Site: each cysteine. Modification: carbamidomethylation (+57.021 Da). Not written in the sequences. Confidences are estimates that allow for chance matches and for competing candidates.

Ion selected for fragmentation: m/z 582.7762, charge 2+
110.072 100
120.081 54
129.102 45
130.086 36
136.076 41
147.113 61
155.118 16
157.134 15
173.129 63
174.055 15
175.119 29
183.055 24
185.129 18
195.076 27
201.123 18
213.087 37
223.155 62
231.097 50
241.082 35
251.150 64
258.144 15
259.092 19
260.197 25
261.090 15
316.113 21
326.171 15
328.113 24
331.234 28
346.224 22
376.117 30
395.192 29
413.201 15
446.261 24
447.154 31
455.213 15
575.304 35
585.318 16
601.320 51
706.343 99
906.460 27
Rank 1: EESIMEDALK
Probability correct: 99%
Modified residues: none
Molecular formula: C48H81N11O20S
Calculated monoisotopic mass: 1163.5380 Da
Precursor error: -0.1 ppm
Matched intensity: 43%
Bonds covered: 7 of 9
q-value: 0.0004
Measured neutral mass: 1163.538 Da
Peak assignments:
y1-H2O	129.102
y1-NH3	130.086
y1	147.113
a2	231.097
b2-H2O	241.082
b2	259.092
y2	260.197
int. EDA	316.113
b3-H2O	328.113
y3	331.234
int. MED	376.117
y4	446.261
int. MEDA	447.154
y5	575.304
y6	706.343
y8	906.460

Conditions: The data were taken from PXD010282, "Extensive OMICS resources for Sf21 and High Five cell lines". The study's record names Spodoptera frugiperda and Trichoplusia ni. Recorded for this sample: strain: Sf21; material: cells; extract: tryptic peptides, high pH reversed-phase prefractionated; method: MaxQuant Andromeda peak list, HCD FTMS. Digestion was done with trypsin. Note that fragments of known charge are reported as if singly charged.